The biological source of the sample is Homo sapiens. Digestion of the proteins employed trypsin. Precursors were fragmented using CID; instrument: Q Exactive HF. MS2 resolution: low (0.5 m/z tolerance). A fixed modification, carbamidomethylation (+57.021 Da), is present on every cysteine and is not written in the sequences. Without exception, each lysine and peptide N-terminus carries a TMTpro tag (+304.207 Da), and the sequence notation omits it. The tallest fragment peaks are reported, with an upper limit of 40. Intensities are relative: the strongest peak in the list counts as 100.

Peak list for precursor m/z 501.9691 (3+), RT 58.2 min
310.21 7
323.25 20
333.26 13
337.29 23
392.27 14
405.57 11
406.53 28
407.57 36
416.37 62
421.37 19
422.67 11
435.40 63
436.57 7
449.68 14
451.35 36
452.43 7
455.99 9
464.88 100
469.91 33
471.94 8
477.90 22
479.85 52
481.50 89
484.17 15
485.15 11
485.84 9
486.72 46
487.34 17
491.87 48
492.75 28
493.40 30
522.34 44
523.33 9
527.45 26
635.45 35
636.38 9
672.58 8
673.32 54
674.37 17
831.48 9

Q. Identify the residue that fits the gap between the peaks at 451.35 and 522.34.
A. A residue mass of 71.04, that of alanine (A), matches the observed gap of 70.99.

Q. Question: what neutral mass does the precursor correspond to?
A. 1502.885 Da, obtained as 3 × (m/z − 1.00728).

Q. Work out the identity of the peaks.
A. y1+ +K (451.35), y2+ +A (522.34), y3+ +L (635.45), y5+ +PV (831.48), y5++ (416.37), b3+ +HCA (673.32), b3++ (337.29), b5++ +PV (435.40), b6++ +L (491.87), b7++ +A (527.45), y1+ iso1 (452.43), y2+ iso1 (523.33), y3+ iso1 (636.38), b3+ iso1 (674.37)

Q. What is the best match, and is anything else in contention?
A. HCAPVLAK (confidence 95%)